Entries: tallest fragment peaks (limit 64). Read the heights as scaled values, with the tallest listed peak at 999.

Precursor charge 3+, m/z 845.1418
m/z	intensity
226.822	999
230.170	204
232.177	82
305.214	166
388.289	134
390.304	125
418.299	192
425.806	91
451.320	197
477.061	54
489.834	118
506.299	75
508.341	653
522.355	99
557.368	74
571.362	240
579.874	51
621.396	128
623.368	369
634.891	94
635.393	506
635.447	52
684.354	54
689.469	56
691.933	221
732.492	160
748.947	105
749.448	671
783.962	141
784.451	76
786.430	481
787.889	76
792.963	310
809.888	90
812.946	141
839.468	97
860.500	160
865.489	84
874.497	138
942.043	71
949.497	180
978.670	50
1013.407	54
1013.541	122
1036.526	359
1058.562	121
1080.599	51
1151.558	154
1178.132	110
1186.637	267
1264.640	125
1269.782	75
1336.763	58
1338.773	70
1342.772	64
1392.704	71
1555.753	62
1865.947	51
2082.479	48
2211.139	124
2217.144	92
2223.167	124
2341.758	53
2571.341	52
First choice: [TMTpro]-IK[TMTpro]QYQLDSYYDGK[TMTpro] (almost certain)
Mods: a TMTpro tag on the N-terminus, a TMTpro tag on K2 and a TMTpro tag on K13; Molecular formula: C98[13C]21H184N20[15N]6O33; Theoretical neutral mass: 2532.4046 Da; Mass error: -0.4 ppm; Intensity explained: 60%; Backbone bonds with an ion: 12 of 12; From protein: Probable hydrolytic enzyme (Bd0873, Q6MPI1); Residues: 204-216; Measured neutral mass: 2532.404 Da; Order taken from the database: none
Assignments: 305.214 intact tag | 390.304 a1 | 418.299 b1 | 425.806 b2^2 | 451.320 y1 | 489.834 b3^2 | 508.341 y2 | 571.362 b4^2 | 623.368 y3 | 635.393 b5^2 | 691.933 b6^2 | 749.448 b7^2 | 783.962 b8-H2O^2 | 784.451 b8-NH3^2 | 786.430 y4 | 792.963 b8^2 | 839.468 parent-NH3^3 | 865.489 b9-H2O^2 | 874.497 b9^2 | 949.497 y5 | 978.670 b3 | 1013.541 b11^2 | 1036.526 y6 | 1058.562 y12^2 | 1151.558 y7 | 1264.640 y8 | 1269.782 b5 | 1392.704 y9 | 1555.753 y10

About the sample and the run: Taxon: Bdellovibrio bacteriovorus HD100. Experimental condition: strain: HD100 and K-12 MG1655; material: cell pellet; genotype: wild type; medium: Ca/HEPES buffer. Cleaved with trypsin. Data were collected on Orbitrap Fusion Lumos.